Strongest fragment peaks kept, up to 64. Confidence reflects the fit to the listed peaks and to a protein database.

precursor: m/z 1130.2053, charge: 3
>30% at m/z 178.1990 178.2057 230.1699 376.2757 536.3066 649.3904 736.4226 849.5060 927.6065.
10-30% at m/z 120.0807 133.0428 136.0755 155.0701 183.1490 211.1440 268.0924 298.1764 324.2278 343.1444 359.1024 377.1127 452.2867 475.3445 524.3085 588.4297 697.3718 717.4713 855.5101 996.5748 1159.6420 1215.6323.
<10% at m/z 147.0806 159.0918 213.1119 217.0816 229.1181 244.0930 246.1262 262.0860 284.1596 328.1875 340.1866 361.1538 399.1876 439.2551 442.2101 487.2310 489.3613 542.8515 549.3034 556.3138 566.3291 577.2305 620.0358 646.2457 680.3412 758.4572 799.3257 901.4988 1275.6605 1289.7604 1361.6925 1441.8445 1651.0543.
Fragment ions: 376.2757 = y1, 536.3066 = y2, 649.3904 = y3, 736.4226 = y4, 849.5060 = y5, 996.5748 = y6, 1159.6420 = y7, 1361.6925 = y9, 217.0816 = b2, 377.1127 = b3, 577.2305 = b5, 359.1024 = b3-H2O, 183.1490 = internal PL-CO, 211.1440 = internal PL, 229.1181 = internal ID, 262.0860 = internal TC[+57.0215], 298.1764 = internal SPL, 324.2278 = internal PLL, 343.1444 = internal C[+57.0215]LS-H2O, 361.1538 = internal C[+57.0215]LS, 452.2867 = internal PLLQ, 487.2310 = internal LQNM, 566.3291 = internal PLLQN, 697.3718 = internal PLLQNM, 120.0807 = immonium F, 133.0428 = immonium C(cam), 136.0755 = immonium Y, 230.1699 = cleaved tag
Call: DTC[+57.0215]LSYSPLLQNMIDEFSDYFLSLC[+57.0215]K[+229.1629] 0.90
Modifications: carbamidomethylation on C3, carbamidomethylation on C25 and a TMT 6/10/11-plex tag on K26 | Monoisotopic mass: 3387.5916 Da | Mass error: +0.7 ppm | Intensity explained: 60% | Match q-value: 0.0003 | Neutral mass: 3387.594 Da | Residues the ladder does not order: D1-T2, L4-S5, Y6-F17, S18-D19

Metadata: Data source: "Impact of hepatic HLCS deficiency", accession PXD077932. organism=Mus musculus. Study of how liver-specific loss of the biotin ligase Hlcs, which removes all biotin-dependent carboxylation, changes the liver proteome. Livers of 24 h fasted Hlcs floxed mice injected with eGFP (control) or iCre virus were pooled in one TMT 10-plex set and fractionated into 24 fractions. For digestion, trypsin was used. Instrument = Orbitrap Fusion Lumos; fragmentation = HCD.